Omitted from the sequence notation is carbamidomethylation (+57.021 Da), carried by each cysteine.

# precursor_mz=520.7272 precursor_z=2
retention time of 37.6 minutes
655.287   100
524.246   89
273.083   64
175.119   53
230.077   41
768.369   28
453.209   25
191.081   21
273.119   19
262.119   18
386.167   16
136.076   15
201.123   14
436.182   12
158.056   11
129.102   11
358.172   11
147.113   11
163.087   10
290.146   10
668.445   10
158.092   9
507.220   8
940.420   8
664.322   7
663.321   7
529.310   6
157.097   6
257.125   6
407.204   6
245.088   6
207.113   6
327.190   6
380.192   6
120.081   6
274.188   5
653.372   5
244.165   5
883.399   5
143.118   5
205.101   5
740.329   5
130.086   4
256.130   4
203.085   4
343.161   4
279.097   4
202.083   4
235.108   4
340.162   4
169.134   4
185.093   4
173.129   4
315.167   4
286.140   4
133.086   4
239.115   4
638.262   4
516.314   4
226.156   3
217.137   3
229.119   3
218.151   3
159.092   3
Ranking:
1. [Carbamyl]-GGDLMAYDR - 0.99
Mods: carbamylation on the N-terminus; Theoretical neutral mass: 1039.4393 Da; Mass error: +0.5 ppm; Cleavages seen: 8 of 8; From protein: Heterogeneous nuclear ribonucleoprotein K (HNRNPK, P61978); Protein's organism: Homo sapiens; Measured neutral mass: 1039.440 Da
Peaks accounted for:
136.08: imm Y
158.06: b2
158.09: y1-NH3
175.12: y1
201.12: int DL-CO
203.09: int MA
207.11: int AY-CO
229.12: int DL
235.11: int AY
245.09: a3
273.08: b3
273.12: y2-NH3
279.10: int YD
286.14: int GDL
290.15: y2
358.17: a4
386.17: b4
436.18: y3-NH3
453.21: y3
507.22: y4-NH3
524.25: y4
638.26: y5-NH3
655.29: y5
768.37: y6
883.40: y7
940.42: y8

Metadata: The sample material stems from Homo sapiens. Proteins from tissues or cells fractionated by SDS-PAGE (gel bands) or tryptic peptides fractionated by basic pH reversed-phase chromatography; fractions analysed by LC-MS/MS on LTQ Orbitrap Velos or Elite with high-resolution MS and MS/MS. Recorded for this sample: clinical group: histologically normal; time: adult; material: monocytes; extract: basic reversed-phase peptide fractionation; method: basic reversed-phase fractionation, LTQ Orbitrap Elite; fraction: 27. The digestion used trypsin. Frag. method: HCD.